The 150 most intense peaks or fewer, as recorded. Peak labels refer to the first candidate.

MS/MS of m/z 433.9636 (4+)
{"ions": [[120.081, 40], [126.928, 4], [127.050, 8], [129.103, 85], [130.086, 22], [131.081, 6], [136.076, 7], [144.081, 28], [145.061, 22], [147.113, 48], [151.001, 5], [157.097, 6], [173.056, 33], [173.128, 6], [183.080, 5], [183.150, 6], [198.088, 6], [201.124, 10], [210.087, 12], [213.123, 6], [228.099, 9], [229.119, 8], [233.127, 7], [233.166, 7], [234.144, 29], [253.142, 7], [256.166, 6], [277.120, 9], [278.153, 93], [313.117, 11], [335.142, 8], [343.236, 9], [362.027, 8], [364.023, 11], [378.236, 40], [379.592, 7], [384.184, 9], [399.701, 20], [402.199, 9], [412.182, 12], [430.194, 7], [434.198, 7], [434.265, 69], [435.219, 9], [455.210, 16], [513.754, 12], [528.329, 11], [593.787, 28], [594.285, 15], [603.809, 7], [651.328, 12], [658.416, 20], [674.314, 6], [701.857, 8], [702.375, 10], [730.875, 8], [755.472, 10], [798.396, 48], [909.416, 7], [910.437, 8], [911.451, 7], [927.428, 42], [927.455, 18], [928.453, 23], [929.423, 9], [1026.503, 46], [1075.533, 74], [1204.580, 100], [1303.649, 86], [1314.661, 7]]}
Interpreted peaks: 147.113 [y1 +K], 278.153 [y2 +M], 1075.533 [y8], 1204.580 [y9 +E], 402.199 [y9 3+], 1303.649 [y10 +V], 701.857 [y11 2+ +V], 173.056 [b2 +DG], 430.194 [b5 +TGV], 129.103 [y1-H2O], 130.086 [y1-NH3], 593.787 [y9-H2O 2+], 313.117 [b4-H2O], 412.182 [b5-H2O], 145.061 [a2], 157.097 [int. GV], 201.124 [int. VE-CO], 229.119 [int. VE], 256.166 [int. GVV], 277.120 [int. EF], 120.081 [immonium F], 594.285 [y9-H2O 2+ M+1]
Possible peptides:
  DGTGVVEFLRHEDMK (prob. 99%)
Elemental formula: C74H117N21O25S; Precursor error: +0.2 ppm; Matched intensity: 52%; Bond coverage: 7 of 14; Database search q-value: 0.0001; Precursor neutral mass: 1731.825 Da; Order not shown by the fragments: D1-G2, T3-G4, F8-D13

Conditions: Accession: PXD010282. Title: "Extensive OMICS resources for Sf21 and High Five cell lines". Species listed for the study: Spodoptera frugiperda and Trichoplusia ni. The sample: strain: High Five; material: cells; extract: tryptic peptides, high pH reversed-phase prefractionated; method: MaxQuant Andromeda peak list, HCD FTMS. Protein cleavage by trypsin. The software merged each recognised isotope cluster into one peak at charge 1.